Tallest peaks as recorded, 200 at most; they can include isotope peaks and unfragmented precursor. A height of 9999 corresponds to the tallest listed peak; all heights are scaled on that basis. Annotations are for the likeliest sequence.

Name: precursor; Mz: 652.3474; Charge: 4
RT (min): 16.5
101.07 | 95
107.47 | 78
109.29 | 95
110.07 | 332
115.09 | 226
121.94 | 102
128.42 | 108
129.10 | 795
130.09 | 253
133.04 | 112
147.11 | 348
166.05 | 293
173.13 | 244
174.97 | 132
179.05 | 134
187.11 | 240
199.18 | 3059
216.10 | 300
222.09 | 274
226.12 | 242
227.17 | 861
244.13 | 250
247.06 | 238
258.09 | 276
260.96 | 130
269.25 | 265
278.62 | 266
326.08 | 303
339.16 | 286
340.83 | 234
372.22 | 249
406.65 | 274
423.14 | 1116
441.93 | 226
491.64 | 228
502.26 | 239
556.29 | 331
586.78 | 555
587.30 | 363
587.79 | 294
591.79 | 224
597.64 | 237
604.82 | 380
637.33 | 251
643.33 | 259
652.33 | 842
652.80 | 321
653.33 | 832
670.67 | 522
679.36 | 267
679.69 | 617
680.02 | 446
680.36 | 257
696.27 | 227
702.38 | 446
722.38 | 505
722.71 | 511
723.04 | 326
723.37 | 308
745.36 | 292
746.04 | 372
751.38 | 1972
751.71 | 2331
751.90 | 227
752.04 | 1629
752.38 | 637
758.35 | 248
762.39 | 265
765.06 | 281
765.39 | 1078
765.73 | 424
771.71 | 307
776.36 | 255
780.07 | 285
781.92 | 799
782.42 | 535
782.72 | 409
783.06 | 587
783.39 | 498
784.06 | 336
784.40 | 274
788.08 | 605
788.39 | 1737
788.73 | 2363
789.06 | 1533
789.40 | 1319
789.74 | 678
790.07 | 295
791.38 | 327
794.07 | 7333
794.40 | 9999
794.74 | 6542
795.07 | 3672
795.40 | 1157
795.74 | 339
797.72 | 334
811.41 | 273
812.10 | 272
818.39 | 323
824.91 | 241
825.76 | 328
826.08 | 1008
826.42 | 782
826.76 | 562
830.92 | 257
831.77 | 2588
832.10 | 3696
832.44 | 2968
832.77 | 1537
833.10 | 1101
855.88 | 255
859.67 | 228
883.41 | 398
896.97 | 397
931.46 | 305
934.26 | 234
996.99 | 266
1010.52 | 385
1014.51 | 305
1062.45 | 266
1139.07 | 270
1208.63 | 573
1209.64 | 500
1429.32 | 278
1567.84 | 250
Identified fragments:
- 147.11: y1 +K
- 372.22: y3 +PQ
- 702.38: y6 +SSR
- 1014.51: y9 +PSQ
- 556.29: y10^2 +P
- 1208.63: y11 +P
- 604.82: y11^2
- 781.92: y14^2 +PTR
- 896.97: y16^2 +TE
- 679.36: y18^3 +SR
- 722.38: y19^3 +E
- 765.06: y20^3 +Q
- 794.07: y21^3 +S
- 831.77: y22^3 +L
- 227.17: b2 +LL
- 129.10: y1-18
- 130.09: y1-17
- 788.39: b14-17^2
- 199.18: a2
- 216.10: internal SQ
- 226.12: internal PQ
- 101.07: imm. Q
- 679.69: y18^3 isotope
- 722.71: y19^3 isotope
- 723.04: y19^3 2nd isotope
- 723.37: y19^3 3rd isotope
- 782.42: y14^2 isotope
- 794.40: y21^3 isotope
- 794.74: y21^3 2nd isotope
- 795.07: y21^3 3rd isotope
- 832.10: y22^3 isotope
- 832.44: y22^3 2nd isotope
- 832.77: y22^3 3rd isotope
- 1209.64: y11 isotope
Leading candidate: LLSQESRTEPTRPPPSQSSRPQK [99%]
Theoretical neutral mass: 2605.3572 Da
Mass error: +1.3 ppm
Matched intensity: 56%
Backbone bonds with an ion: 13 of 22
Neutral mass: 2605.360 Da
Order not fixed by the main ion series: S6-R7, T8-E9, P10-R12, P15-Q17, S18-R20, P21-Q22

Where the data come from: The sample: run type: standard. Fragmentation was carried out by HCD. Source: synthetic peptides.